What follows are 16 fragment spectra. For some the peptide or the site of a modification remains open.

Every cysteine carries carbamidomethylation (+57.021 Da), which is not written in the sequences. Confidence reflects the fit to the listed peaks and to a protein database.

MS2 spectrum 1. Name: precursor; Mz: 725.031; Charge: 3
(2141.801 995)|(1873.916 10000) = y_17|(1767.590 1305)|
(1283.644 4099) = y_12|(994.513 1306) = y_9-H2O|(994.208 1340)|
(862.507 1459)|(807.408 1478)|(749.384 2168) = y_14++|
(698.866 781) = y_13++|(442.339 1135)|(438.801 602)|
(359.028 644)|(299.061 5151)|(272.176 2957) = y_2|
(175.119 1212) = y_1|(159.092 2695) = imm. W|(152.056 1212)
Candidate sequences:
- WINFDTIPSSSSQNRPAPR [probable, 90%]
Modifications: none | Elemental formula: C95H145N29O30

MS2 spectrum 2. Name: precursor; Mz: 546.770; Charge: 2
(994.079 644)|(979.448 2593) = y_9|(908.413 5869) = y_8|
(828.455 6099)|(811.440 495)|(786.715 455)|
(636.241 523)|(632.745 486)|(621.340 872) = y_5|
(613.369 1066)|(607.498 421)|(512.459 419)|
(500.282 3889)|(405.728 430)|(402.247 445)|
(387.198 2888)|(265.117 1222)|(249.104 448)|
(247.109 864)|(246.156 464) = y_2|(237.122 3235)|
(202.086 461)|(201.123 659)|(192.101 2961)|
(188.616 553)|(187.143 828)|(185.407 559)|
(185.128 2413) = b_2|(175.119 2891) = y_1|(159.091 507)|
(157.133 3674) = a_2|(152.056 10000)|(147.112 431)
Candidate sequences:
- LAGDDFEVAR [secure, 99%]
Modifications: none | Elemental formula: C47H73N13O17

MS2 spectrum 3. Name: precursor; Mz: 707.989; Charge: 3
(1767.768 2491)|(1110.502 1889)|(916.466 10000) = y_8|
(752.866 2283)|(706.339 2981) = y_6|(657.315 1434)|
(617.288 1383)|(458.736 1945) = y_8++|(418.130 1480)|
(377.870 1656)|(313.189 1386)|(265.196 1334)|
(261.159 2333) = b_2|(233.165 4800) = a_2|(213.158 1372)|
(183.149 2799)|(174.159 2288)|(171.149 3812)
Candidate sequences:
- LFNQENEDSEPIMFSGHK [uncertain, 60%]

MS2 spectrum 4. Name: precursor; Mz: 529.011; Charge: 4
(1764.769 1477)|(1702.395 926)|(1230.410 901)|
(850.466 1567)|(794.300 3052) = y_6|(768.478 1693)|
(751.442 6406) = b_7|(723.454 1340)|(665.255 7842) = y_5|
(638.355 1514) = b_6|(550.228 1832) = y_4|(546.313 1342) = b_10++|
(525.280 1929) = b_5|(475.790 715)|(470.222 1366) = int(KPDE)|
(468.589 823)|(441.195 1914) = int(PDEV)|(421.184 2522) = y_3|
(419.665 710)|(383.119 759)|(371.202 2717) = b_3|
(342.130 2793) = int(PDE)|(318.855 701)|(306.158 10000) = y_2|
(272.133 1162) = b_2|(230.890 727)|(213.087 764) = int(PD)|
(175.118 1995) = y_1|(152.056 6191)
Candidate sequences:
- RDVPGILKPDEVEDEDMR [secure, 99%]
Modifications: none | Elemental formula: C88H145N25O33S

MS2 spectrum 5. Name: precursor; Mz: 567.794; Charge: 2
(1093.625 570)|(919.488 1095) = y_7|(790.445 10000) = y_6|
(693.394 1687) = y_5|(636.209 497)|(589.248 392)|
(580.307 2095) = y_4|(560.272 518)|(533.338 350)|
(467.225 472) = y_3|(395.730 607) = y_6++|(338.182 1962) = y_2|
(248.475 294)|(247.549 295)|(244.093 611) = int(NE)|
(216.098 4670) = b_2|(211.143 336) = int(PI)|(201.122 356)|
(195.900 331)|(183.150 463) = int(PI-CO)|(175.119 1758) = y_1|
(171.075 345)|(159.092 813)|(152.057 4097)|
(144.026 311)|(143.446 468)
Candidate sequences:
- TNEPILEYR [secure, 99%]
Modifications: none | Elemental formula: C50H79N13O17

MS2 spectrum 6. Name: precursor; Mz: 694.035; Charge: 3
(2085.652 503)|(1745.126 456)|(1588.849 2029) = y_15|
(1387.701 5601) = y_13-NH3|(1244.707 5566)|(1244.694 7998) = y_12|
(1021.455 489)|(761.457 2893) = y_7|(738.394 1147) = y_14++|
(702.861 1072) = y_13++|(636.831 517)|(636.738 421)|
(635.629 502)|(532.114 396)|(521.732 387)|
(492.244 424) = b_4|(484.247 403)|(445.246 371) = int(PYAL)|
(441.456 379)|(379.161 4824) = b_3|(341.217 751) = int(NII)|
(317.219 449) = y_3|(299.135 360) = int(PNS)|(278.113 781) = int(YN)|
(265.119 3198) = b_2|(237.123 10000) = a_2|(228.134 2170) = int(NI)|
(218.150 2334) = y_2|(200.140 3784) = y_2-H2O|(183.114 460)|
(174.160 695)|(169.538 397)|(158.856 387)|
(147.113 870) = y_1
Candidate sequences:
- TYNIIACPNSGKPYALVAK [secure, 99%]
Modifications: only the fixed ones | Elemental formula: C94H150N24O27S

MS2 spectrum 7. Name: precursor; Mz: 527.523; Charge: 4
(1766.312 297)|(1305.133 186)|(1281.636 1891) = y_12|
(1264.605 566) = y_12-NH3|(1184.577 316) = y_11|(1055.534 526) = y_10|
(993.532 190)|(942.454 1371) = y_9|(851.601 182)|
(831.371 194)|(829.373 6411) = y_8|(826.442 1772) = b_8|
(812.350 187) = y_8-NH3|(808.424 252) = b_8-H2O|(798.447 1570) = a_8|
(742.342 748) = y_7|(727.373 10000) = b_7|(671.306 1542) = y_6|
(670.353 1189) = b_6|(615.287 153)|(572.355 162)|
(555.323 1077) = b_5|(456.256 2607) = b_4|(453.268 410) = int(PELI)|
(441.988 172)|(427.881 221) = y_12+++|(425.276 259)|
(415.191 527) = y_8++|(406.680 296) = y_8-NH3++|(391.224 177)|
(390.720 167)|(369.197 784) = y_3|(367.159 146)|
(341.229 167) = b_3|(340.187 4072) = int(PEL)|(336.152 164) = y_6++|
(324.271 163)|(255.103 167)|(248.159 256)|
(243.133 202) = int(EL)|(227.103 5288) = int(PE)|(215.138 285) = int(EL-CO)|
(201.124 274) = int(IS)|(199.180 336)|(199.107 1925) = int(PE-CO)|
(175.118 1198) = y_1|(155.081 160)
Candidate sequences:
- RLADVDGVPELISAGNMGHR [secure, 99%]
Modifications: none | Elemental formula: C88H147N29O29S

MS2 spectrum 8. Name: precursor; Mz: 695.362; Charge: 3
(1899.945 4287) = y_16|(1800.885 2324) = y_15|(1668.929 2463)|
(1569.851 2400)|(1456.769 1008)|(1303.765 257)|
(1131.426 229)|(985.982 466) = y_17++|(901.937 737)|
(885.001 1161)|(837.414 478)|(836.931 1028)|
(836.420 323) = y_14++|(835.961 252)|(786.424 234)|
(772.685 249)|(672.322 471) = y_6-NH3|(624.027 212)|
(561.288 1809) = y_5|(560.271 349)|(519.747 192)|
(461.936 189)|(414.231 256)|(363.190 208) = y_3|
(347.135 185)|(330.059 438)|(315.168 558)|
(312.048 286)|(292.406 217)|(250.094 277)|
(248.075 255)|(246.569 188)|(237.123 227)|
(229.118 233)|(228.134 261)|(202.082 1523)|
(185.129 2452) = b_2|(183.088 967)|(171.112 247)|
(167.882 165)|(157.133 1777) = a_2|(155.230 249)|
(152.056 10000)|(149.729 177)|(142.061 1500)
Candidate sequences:
- LAVECLRVPDEIQPTSEK [probable, 90%]
Modifications: only the fixed ones | Elemental formula: C89H150N24O31S

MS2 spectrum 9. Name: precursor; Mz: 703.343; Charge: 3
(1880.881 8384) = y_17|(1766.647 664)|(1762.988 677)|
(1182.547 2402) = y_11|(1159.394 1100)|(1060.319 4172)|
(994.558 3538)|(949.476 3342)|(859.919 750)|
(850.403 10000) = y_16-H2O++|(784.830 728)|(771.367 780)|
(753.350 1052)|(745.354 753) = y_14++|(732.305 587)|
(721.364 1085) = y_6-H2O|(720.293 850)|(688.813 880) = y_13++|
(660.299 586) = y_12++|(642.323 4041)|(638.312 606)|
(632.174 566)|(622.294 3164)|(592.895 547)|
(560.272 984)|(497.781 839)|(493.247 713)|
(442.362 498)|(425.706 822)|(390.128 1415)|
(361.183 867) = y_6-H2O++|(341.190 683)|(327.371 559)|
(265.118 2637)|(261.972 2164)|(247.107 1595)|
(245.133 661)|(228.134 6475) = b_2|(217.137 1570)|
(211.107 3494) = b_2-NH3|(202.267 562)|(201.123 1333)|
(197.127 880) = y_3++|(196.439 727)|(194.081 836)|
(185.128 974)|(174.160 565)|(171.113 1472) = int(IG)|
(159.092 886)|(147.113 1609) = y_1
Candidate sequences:
- VQYDIIGHSGDSPCVSFVK [probable, 90%]
Modifications: only the fixed ones | Elemental formula: C93H142N24O30S

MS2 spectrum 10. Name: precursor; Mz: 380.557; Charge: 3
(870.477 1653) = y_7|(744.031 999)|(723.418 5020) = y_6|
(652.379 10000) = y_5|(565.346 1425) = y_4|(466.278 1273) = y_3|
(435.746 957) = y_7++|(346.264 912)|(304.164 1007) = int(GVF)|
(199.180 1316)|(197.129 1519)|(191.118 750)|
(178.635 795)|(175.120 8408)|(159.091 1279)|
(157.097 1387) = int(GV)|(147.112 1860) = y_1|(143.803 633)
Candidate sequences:
- IGVFASVYRK [secure, 99%]
Modifications: none | Elemental formula: C54H86N14O13

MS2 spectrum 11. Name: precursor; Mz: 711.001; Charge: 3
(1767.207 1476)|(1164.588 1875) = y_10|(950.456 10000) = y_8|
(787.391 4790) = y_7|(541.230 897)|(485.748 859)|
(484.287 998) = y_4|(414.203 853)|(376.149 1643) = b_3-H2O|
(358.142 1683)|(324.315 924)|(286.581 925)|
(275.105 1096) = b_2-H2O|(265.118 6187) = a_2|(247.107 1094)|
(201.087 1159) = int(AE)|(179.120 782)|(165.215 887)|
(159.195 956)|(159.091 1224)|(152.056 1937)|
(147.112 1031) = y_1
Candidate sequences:
- EYTAEELMTLYSTDSHLK [probable, 90%]
Modifications: none | Elemental formula: C93H143N21O34S

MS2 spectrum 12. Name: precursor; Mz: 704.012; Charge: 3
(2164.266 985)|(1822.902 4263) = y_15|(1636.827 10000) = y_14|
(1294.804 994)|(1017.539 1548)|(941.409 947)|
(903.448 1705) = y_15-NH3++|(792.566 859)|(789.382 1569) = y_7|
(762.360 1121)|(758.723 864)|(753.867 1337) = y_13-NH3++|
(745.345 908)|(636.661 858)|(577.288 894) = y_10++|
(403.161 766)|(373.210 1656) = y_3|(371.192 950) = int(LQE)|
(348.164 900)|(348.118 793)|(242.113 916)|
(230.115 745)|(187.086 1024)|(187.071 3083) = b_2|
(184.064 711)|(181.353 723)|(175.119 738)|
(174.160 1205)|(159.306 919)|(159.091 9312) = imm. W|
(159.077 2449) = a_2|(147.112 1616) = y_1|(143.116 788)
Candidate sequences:
- DATWLQELNHINQSSPEK [probable, 90%]
Modifications: none | Elemental formula: C91H140N26O32

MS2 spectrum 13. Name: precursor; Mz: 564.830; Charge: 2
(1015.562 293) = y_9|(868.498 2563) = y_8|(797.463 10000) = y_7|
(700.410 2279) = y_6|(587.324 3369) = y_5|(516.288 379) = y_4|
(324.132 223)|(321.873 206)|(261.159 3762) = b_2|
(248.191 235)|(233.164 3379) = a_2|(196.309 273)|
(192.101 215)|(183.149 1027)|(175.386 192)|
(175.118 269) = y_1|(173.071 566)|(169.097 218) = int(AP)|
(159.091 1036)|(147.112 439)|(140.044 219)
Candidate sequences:
- LFAPLALNNR [secure, 99%]
Modifications: none | Elemental formula: C52H85N15O13

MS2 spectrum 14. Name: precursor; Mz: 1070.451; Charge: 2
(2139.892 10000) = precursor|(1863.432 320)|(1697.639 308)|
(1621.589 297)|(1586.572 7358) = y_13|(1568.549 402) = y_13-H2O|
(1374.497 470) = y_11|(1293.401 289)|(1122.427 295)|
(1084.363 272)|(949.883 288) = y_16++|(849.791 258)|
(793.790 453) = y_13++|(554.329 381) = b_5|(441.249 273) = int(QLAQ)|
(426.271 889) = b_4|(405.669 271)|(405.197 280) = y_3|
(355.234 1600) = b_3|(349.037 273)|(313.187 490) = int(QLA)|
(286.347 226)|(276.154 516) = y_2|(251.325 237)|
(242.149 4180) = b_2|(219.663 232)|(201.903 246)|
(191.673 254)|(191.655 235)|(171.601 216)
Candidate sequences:
- LQLAQPDHDNEDDEDEEK [probable, 90%]
Modifications: none | Elemental formula: C86H130N24O40

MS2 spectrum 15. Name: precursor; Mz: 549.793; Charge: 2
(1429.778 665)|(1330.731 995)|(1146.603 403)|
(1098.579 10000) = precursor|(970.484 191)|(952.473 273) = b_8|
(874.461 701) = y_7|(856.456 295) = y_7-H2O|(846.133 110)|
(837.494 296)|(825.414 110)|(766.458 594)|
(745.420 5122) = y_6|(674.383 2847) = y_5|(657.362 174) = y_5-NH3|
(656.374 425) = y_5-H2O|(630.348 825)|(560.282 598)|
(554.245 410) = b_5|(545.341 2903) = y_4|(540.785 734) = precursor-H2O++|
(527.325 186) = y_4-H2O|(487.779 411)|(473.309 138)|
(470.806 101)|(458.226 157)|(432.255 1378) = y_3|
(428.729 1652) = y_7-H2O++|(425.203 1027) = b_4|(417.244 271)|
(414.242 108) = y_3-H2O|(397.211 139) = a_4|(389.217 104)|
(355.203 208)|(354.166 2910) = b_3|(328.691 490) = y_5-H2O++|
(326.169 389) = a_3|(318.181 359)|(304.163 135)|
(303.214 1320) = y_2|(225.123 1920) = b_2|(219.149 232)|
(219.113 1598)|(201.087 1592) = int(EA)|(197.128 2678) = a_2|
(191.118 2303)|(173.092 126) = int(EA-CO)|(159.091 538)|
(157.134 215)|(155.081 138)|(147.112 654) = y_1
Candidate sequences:
- [Gln->pyro-Glu]-QLEAELERK [secure, 99%]
Modifications: cyclisation to pyroglutamate on the N-terminus | Elemental formula: C47H79N13O17

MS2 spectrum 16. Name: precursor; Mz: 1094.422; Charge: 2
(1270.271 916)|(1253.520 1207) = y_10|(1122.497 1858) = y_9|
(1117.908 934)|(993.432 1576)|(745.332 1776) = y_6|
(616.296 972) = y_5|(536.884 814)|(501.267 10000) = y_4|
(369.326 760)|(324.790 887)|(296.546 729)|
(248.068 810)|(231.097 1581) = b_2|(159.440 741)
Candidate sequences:
- TEESEDDEMETFEDPEQK [probable, 90%]
Modifications: none | Elemental formula: C88H130N20O43S

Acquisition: Source species: Caenorhabditis elegans. Proteins were digested with trypsin. Spectra were acquired on Q Exactive. Charge deconvolution was applied to those fragments whose charge was readable.